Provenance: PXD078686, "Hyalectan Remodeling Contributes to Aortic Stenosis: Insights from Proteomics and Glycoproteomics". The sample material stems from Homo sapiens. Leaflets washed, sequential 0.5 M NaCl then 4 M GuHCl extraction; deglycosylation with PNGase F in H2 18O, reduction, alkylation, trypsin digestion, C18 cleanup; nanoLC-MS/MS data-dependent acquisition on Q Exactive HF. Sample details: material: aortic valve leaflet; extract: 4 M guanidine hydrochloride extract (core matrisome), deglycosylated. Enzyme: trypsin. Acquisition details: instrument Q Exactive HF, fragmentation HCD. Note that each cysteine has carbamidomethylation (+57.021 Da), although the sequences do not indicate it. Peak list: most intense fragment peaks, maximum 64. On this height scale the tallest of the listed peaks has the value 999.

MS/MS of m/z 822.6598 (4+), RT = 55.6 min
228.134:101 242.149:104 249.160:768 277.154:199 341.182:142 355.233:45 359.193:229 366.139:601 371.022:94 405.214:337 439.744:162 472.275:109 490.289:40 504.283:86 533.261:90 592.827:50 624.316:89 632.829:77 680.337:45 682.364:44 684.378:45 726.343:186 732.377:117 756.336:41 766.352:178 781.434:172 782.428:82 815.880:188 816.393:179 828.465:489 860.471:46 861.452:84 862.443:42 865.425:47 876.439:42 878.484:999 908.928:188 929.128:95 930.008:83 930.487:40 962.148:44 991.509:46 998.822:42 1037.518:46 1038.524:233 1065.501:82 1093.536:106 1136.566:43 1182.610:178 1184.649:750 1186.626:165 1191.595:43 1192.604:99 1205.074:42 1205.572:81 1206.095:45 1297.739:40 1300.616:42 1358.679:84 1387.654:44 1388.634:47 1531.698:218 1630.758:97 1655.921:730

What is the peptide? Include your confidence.
YIQVVYLHNNNISVVGSSDFCPPGHNTKK
Assignment confidence: 0.99

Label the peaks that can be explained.
| m/z | ion |
|---|---|
| 228.13 | int(QV) |
| 242.15 | int(IQ) |
| 249.16 | a2+ |
| 277.15 | b2+ |
| 405.21 | b3+ |
| 439.74 | y8++ |
| 490.29 | y4+ |
| 504.28 | b4+ |
| 684.38 | y6+ |
| 766.35 | y14++ |
| 781.43 | y7+ |
| 815.88 | y15++ |
| 860.47 | y8-H2O+ |
| 861.45 | y8-NH3+ |
| 865.43 | y16++ |
| 878.48 | y8+ |
| 908.93 | y17++ |
| 1038.52 | y9+ |
| 1205.07 | y22++ |
| 1205.57 | b21++ |
| 1300.62 | y11+ |
| 1358.68 | b11+ |
| 1387.65 | y12+ |
| 1531.70 | y14+ |
| 1630.76 | y15+ |

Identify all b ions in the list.
b2, b3, b4, b11 and b21.

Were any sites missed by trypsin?
Missed cleavages: 1; C-terminal to K28.

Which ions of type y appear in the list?
y4, y6, y7, y8, y9, y11, y12, y14, y15, y16, y17 and y22.